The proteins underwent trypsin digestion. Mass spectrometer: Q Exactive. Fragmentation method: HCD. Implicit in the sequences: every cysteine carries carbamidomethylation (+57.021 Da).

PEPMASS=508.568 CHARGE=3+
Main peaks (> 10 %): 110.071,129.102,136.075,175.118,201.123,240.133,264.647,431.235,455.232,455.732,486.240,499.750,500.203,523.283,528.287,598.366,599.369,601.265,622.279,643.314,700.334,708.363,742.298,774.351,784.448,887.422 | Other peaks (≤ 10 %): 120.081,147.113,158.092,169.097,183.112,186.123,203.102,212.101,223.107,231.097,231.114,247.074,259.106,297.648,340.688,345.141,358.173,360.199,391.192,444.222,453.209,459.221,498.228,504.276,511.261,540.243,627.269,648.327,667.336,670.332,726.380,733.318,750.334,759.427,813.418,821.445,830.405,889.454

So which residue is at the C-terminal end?
The residue is arginine (R).

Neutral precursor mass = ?
By the relation M = (m/z − 1.00728) × 3, M is 1522.682 Da.

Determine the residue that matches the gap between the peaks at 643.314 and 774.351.
The gap amounts to 131.037; the matching residue is methionine (M) at residue mass 131.040.

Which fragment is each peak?
175.12 [y(1)]; 360.20 [y(3)]; 431.24 [y(4)]; 528.29 [y(5)]; 264.65 [y(5)^2+]; 643.31 [y(6)]; 774.35 [y(7)]; 358.17 [b(3)]; 459.22 [b(4)]; 622.28 [b(5)]; 750.33 [b(6)]; 158.09 [y(1)-NH3]; 511.26 [y(5)-NH3]; 733.32 [b(6)-NH3]; 136.08 [immonium Y]

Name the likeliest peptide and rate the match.
- NKDTYQMDPANAR, 99%

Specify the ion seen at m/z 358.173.
m/z 358.173 is labelled b(3), which refers to the first 3 residues (NKD), charge 1+.

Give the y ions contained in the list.
y1, y3, y4, y5, y6 and y7.

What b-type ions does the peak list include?
b3, b4, b5 and b6.

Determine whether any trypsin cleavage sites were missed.
Cleavage was missed after K2, for a total of 1.